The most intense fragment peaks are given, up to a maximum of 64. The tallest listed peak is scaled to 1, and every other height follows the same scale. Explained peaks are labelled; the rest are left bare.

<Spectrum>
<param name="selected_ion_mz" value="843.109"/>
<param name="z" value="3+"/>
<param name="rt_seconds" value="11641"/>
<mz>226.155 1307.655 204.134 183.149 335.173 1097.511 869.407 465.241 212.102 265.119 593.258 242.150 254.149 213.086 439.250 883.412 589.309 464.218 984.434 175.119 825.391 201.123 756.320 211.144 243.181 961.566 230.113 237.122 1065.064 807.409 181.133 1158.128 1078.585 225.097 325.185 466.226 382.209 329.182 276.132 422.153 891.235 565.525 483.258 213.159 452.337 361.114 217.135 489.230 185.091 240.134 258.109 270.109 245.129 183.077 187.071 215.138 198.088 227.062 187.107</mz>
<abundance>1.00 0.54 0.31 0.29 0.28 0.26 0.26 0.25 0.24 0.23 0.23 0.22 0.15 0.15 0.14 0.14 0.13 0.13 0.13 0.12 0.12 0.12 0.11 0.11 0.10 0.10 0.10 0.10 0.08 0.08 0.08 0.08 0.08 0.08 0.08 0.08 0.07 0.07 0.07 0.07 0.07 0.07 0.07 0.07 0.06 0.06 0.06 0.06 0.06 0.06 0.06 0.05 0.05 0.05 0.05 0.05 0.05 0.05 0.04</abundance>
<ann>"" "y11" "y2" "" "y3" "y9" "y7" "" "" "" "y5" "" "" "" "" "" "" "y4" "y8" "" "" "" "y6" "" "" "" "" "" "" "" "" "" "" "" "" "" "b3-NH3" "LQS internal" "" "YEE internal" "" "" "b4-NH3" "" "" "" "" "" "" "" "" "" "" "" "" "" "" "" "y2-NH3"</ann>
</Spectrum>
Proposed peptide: RIQ[Deamidated]TYLQSTKPIIDLYEEMGK
Confidence: 0.45
Competing matches: R[Deamidated]IQTYLQSTKPIIDLYEEMGK, 0.30; RIQTYLQ[Deamidated]STKPIIDLYEEMGK, 0.15; RIQTYLQSTKPIIDLYEEMGK as its M+1 isotope, 0.10
Precursor neutral mass: 2526.305 Da

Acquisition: Species of origin: Homo sapiens. Conditions of this sample: material: colon mucosa biopsy; clinical group: rheumatoid arthritis, gastrointestinal healthy; method: label-free LC-MS/MS, Q Exactive Plus, positive DDA. Protein cleavage by trypsin. Fragmentation mode: HCD.